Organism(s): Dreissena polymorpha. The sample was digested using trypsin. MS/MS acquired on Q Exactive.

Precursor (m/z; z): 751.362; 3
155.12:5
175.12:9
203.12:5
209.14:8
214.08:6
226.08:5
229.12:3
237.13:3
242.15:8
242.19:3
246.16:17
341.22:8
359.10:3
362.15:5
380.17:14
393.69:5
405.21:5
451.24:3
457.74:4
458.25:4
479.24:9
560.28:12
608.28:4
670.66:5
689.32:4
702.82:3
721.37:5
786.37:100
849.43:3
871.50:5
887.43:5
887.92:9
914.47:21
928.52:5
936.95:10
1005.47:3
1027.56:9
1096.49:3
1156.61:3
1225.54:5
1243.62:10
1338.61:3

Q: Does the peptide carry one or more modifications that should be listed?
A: Yes. Mods: carbamidomethylation on C8.

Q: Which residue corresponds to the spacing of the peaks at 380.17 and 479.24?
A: The step is 99.07; valine (V) has residue mass 99.07 and matches it.

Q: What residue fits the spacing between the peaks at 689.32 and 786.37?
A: A gap of 97.05 fits proline (P), residue mass 97.05.

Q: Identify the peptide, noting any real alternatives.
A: {"NQHVELQC(cam)SEIKPEANEAR": "99%"}

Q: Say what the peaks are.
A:
175.12  y1
226.08  b2-17
237.13  int(HV)
242.15  int(LQ)
242.19  int(IK)
246.16  y2
362.15  b3-18
380.17  b3
393.69  y7^2
451.24  a4
457.74  y8^2
479.24  b4
560.28  y5
608.28  b5
670.66  y17^3
689.32  y6
721.37  b6
786.37  y7
849.43  b7
887.43  y15^2
914.47  y8
936.95  y16^2
1005.47  y17^2
1027.56  y9
1096.49  b9
1156.61  y10
1225.54  b10
1243.62  y11
1338.61  b11